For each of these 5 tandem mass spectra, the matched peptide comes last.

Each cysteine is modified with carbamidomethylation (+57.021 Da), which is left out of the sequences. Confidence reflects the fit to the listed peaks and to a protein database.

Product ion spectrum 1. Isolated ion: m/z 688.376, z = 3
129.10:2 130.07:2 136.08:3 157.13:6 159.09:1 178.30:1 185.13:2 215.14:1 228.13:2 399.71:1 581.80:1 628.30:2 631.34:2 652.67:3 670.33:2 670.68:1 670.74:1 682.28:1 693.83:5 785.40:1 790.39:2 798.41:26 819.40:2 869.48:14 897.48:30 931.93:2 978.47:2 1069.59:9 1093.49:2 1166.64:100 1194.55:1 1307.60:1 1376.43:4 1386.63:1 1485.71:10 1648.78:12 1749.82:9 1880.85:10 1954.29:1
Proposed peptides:
- RAEAEAIGVPPDLIEDVLR - strong, 90%
Theoretical neutral mass: 2062.1059 Da
Ions assigned:
- 157.13: int AI-28
- 185.13: int AI
- 399.71: b8^2
- 628.30: b6
- 631.34: y5
- 798.41: b8
- 869.48: a9
- 897.48: b9
- 1069.59: y9
- 1166.64: y10

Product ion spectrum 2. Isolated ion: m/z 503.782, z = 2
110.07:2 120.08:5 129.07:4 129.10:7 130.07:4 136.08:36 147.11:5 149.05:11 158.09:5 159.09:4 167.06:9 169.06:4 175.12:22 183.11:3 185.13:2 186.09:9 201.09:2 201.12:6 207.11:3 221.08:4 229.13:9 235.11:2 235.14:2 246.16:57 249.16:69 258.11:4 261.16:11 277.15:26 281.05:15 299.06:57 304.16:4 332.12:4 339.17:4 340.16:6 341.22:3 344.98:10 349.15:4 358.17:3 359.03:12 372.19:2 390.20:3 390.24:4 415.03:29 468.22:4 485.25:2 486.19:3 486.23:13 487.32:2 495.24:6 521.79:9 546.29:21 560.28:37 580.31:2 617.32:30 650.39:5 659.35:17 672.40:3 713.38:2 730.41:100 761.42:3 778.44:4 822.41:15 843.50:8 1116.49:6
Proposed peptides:
- YLLEIEAR - strong, 95%
Theoretical neutral mass: 1005.5495 Da
Ions assigned:
- 136.08: Y immonium
- 158.09: y1-17
- 175.12: y1
- 201.09: int EA
- 229.13: y2-17
- 246.16: y2
- 249.16: a2
- 277.15: b2
- 358.17: y3-17
- 390.24: b3
- 617.32: y5
- 713.38: y6-17
- 730.41: y6
- 843.50: y7

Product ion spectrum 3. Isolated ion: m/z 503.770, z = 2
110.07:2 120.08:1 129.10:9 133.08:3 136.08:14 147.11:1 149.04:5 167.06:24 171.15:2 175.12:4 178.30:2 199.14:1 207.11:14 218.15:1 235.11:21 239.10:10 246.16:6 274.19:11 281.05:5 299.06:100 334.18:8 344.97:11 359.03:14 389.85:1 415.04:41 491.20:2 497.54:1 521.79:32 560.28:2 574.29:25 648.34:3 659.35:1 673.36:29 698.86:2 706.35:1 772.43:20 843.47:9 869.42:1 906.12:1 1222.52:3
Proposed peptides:
- YAVVANDVR - very strong, 99%
Theoretical neutral mass: 1005.5243 Da
Ions assigned:
- 136.08: Y immonium
- 175.12: y1
- 207.11: a2
- 235.11: b2
- 274.19: y2
- 334.18: b3
- 574.29: y5
- 673.36: y6
- 772.43: y7
- 843.47: y8

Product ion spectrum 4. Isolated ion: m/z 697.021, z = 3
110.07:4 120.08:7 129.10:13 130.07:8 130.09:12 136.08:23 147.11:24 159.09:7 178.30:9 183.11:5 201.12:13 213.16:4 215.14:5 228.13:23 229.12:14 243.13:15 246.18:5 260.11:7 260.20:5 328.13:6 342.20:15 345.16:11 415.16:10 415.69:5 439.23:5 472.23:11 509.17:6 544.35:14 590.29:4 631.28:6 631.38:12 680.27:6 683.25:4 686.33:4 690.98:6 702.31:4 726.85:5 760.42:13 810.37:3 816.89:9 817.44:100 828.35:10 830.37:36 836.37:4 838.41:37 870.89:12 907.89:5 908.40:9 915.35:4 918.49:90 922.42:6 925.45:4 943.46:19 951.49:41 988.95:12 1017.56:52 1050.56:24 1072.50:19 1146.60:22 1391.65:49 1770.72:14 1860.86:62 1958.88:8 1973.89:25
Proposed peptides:
- MQEEIAQLEVTGESGAGLVK - very strong, 99%
Theoretical neutral mass: 2088.0409 Da
Ions assigned:
- 129.10: y1-18
- 130.09: y1-17
- 147.11: y1
- 183.11: int VT-18
- 201.12: int VT
- 213.16: int LV
- 215.14: int EI-28
- 229.12: int EV
- 243.13: int EI
- 246.18: y2
- 260.11: b2
- 342.20: int LEV
- 544.35: y6
- 631.28: b5
- 631.38: y7
- 702.31: b6
- 760.42: y8
- 817.44: y9
- 830.37: b7
- 918.49: y10
- 925.45: b8-18
- 943.46: b8
- 1017.56: y11
- 1072.50: b9
- 1146.60: y12

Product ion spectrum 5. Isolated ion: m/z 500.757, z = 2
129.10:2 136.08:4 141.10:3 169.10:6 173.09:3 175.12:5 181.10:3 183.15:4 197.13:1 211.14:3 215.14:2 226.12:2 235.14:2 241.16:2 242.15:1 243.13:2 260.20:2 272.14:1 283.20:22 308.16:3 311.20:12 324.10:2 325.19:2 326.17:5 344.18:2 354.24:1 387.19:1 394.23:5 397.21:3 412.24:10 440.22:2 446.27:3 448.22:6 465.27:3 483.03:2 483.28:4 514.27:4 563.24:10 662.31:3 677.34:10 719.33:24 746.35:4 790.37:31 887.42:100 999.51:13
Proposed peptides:
- IPAGVDTGDR - very strong, 99%
Theoretical neutral mass: 999.4985 Da
Ions assigned:
- 141.10: int PA-28
- 169.10: int PA
- 175.12: y1
- 183.15: a2
- 211.14: b2
- 226.12: int PAG
- 272.14: y2-18
- 325.19: int PAGV
- 440.22: int PAGVD
- 448.22: y4
- 563.24: y5
- 662.31: y6
- 719.33: y7
- 790.37: y8
- 887.42: y9

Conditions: Proteolysis: trypsin. For these measurements the instrument was Orbitrap Fusion Lumos. Processing: isotope clusters collapsed and converted to charge 1; other peaks left as measured.